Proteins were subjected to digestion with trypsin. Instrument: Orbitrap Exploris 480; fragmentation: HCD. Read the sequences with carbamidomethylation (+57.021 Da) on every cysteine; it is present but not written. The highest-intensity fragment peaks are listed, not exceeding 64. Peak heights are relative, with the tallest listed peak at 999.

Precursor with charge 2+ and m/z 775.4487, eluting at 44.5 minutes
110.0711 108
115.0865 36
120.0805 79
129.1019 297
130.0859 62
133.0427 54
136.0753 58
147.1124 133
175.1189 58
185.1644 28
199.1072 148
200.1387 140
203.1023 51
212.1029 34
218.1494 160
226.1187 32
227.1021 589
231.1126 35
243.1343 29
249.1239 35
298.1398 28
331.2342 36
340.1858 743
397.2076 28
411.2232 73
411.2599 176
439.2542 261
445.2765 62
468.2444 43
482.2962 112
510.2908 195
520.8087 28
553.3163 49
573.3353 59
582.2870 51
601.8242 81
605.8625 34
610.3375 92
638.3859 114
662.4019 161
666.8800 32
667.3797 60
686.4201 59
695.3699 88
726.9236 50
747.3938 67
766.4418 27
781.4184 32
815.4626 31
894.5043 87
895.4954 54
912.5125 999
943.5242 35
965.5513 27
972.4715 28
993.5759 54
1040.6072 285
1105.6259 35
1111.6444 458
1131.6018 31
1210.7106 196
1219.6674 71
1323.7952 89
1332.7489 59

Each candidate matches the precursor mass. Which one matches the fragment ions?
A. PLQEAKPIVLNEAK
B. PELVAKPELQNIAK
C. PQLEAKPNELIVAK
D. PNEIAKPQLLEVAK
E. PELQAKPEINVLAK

B, which is PELVAKPELQNIAK. Matched b and y ions stand at 8 for A, 27 for B, 8 for C, 6 for D and 16 for E.

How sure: confident, 99%
Interpreted peaks:
| m/z | ion |
|---|---|
| 129.10 | y1-H2O |
| 130.09 | y1-NH3 |
| 147.11 | y1 |
| 199.11 | a2 |
| 200.14 | y2-H2O |
| 218.15 | y2 |
| 227.10 | b2 |
| 243.13 | EL internal |
| 331.23 | y3 |
| 340.19 | b3 |
| 411.26 | a4 |
| 439.25 | b4 |
| 445.28 | y4 |
| 468.24 | PELQ internal |
| 482.30 | a5 |
| 510.29 | b5 |
| 520.81 | y9^2+ |
| 553.32 | b10^2+ |
| 573.34 | y5 |
| 582.29 | PELQN internal |
| 601.82 | b11-NH3^2+ |
| 605.86 | y11^2+ |
| 610.34 | b11^2+ |
| 638.39 | b6 |
| 662.40 | y12^2+ |
| 666.88 | b12^2+ |
| 686.42 | y6 |
| 695.37 | PELQNI internal |
| 726.92 | y13^2+ |
| 766.44 | p-H2O^2+ |
| 815.46 | y7 |
| 894.50 | y8-H2O |
| 912.51 | y8 |
| 1040.61 | y9 |
| 1105.63 | b10 |
| 1111.64 | y10 |
| 1210.71 | y11 |
| 1219.67 | b11 |
| 1323.80 | y12 |
| 1332.75 | b12 |